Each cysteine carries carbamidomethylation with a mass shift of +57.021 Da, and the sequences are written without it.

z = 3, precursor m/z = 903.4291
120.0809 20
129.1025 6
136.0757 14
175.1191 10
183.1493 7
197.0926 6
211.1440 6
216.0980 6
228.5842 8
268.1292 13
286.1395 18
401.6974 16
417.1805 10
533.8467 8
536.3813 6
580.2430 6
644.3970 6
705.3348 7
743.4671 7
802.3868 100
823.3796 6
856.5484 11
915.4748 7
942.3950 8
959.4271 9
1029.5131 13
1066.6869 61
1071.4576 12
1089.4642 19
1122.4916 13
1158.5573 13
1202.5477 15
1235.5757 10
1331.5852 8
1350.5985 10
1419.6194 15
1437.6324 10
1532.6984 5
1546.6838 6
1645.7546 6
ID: [Acetyl]-ATAMYLEHYLDSIENLPCELQR, probability 0.99
PTMs: acetylation on the N-terminus
Chemical formula: C118H182N30O39S2
Mass error: +1.2 ppm
Intensity explained: 59%
Bonds covered: 14 of 21
Protein: Inhibitor of growth protein 5 (ING5, Q8WYH8)
Taxon: Homo sapiens
Stretches of unproven order: A1-A3, L6-H8, C18-Q21
Fragment ions: y1 at 175.1191, y5 at 705.3348, y6 at 802.3868, y6^2+ at 401.6974, y7 at 915.4748, y8 at 1029.5131, y9 at 1158.5573, b3 at 286.1395, b4 at 417.1805, b5 at 580.2430, b8 at 959.4271, b9 at 1122.4916, b10 at 1235.5757, b11 at 1350.5985, b12 at 1437.6324, b2-H2O at 197.0926, b3-H2O at 268.1292, b12-H2O at 1419.6194, b13-H2O at 1532.6984, int LP-CO at 183.1493, int LP at 211.1440, imm Y at 136.0757

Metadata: Origin (species): Homo sapiens. The study characterises the protein content of stress granules in a neural human cell model carrying wild-type FUS or the ALS-linked FUS P525L mutant. Stress granules induced by arsenite were immunoprecipitated through GFP-tagged G3BP1, with beads-only controls, in triplicate. Sample conditions: material: stress granule immunoprecipitate; genotype: FUS P525L; treatment: anti-GFP pull-down (GFP-G3BP1); stress: sodium arsenite 0.5 mM. The proteins had been digested by trypsin. Which instrument and fragmentation? Orbitrap Exploris 480 and HCD.